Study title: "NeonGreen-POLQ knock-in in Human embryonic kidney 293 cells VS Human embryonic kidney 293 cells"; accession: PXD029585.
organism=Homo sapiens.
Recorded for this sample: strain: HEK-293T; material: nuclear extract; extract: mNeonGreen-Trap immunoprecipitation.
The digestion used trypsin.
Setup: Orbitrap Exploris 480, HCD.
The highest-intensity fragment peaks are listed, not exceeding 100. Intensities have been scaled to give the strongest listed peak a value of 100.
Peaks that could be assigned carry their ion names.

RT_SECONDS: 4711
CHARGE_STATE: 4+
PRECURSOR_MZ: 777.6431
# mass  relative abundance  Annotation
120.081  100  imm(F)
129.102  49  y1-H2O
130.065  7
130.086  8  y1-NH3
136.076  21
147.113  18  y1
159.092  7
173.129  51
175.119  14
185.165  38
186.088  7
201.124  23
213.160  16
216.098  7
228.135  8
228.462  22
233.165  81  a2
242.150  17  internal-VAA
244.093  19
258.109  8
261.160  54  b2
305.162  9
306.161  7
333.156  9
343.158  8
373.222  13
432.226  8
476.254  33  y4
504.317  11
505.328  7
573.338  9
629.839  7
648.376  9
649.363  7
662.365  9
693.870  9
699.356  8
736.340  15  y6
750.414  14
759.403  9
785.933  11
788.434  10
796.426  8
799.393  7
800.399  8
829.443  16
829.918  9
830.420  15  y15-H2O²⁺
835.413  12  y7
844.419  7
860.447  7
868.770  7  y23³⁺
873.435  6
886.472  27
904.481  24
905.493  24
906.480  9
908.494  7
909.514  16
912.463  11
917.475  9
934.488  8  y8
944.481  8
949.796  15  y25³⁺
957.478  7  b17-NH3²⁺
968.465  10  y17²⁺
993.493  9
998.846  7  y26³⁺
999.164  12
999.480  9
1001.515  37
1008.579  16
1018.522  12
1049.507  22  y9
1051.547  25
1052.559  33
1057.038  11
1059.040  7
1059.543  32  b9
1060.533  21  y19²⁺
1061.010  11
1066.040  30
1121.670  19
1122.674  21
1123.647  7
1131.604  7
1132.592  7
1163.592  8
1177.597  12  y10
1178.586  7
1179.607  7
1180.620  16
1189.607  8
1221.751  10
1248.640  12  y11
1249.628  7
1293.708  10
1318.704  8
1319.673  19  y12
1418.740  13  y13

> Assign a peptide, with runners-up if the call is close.
LFNEVQEKAIEEQMVAAKDVVMEPTMK, 99%
Likely also present: VLGEVYLHTWITENTSIPTR, 3+, precursor 777.08. Ions: y1 175.12, b2 213.16, y3 373.22, y5 573.34, y8 917.48, y9 1018.52, y10 1131.60